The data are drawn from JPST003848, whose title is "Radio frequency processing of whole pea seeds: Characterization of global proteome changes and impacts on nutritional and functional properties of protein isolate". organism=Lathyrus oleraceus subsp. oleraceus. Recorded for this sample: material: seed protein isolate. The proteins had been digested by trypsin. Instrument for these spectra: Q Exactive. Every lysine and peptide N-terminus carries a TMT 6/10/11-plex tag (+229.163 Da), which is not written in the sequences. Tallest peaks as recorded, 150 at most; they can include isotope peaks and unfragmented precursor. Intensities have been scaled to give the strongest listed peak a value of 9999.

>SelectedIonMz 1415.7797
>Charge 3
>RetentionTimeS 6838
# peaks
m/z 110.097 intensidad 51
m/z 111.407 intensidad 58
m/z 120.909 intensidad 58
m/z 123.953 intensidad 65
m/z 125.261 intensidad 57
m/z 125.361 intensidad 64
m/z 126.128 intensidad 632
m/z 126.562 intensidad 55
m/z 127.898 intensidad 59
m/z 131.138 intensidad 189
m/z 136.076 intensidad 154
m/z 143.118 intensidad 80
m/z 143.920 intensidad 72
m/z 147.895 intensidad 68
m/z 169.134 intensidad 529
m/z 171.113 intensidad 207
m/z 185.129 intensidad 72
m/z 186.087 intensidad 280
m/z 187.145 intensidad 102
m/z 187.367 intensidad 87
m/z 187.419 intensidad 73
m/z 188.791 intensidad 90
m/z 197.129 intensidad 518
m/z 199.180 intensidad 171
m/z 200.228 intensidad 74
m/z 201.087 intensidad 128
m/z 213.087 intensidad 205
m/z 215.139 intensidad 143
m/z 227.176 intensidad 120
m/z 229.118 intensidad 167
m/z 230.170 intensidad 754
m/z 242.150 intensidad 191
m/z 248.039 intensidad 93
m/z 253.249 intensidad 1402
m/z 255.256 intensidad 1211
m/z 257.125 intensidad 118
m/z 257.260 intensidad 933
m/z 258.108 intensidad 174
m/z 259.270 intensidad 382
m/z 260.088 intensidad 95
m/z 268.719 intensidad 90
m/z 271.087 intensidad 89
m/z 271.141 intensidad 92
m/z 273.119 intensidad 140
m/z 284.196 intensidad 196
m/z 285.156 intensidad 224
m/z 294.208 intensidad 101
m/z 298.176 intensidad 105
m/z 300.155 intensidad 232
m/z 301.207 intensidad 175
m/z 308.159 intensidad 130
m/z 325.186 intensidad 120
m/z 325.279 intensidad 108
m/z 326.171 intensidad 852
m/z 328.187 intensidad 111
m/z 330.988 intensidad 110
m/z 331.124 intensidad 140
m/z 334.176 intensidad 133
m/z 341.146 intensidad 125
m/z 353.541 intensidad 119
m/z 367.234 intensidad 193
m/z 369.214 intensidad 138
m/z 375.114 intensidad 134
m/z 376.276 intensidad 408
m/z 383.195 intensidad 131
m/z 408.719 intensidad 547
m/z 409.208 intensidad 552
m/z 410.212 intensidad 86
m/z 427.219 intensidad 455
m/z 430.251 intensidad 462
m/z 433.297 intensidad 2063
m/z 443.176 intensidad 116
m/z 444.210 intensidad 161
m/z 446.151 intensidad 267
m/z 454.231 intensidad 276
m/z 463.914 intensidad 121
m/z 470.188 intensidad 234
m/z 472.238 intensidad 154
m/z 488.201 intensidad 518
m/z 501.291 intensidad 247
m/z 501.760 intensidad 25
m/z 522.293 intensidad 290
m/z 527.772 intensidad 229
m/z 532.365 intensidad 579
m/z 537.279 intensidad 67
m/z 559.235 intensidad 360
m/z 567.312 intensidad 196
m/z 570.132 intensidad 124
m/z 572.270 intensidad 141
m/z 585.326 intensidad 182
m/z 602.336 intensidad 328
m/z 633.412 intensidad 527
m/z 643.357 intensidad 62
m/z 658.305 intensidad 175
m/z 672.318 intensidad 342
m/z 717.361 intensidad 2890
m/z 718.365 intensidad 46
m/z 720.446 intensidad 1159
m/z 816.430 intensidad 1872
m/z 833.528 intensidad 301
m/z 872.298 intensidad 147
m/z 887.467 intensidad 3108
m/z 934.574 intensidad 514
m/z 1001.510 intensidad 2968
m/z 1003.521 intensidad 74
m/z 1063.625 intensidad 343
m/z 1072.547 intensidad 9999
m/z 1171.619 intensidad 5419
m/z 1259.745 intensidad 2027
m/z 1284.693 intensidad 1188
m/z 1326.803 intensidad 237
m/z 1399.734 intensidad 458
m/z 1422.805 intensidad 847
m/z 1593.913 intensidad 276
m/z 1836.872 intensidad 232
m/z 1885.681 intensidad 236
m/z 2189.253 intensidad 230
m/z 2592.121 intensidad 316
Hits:
  AEATDVANAVLDGSDAILLGAETLIGLYPVETISTVGK, probability 99%
Modified residues: only the fixed ones
Monoisotopic mass: 4244.3085 Da
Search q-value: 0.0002
Organism: Pisum sativum
Observed mass: 4244.317 Da
Fragment annotation: 1072.547: b9, 1171.619: b10, 887.467: b7, 1001.510: b8, 717.361: b5, 433.297: y2, 1259.745: y10, 816.430: b6, 1284.693: b11, 720.446: y5, 326.171: PVE internal, 1422.805: y11, 230.170: intact tag, 126.128: reporter ion, 532.365: y3, 169.134: PV-CO internal, 633.412: y4, 197.129: PV internal, 934.574: y7, 430.251: b2, 1399.734: b12, 427.219: PVET internal, 376.276: y1, 1063.625: y8, 602.336: b4, 833.528: y6, 186.087: AN internal, 501.291: b3, 300.155: DAI internal, 285.156: VAN internal, 171.113: VA internal, 284.196: AVL internal, 242.150: LGA internal, 131.138: reporter ion, 301.207: b1, 258.108: GAE internal, 199.180: IL-CO internal, 229.118: LD internal, 136.076: Y immonium, 215.139: TL internal, 331.124: GSDA internal, 375.114: DGSD internal, 334.176: GLY internal, 308.159: PVE-H2O internal, 201.087: EA internal, 227.176: IL internal, 257.125: ANA internal, 328.187: VLD internal, 187.145: TL-CO internal, 260.088: DGS internal, 143.118: VA-CO internal, 185.129: AI internal, 718.365: b5+i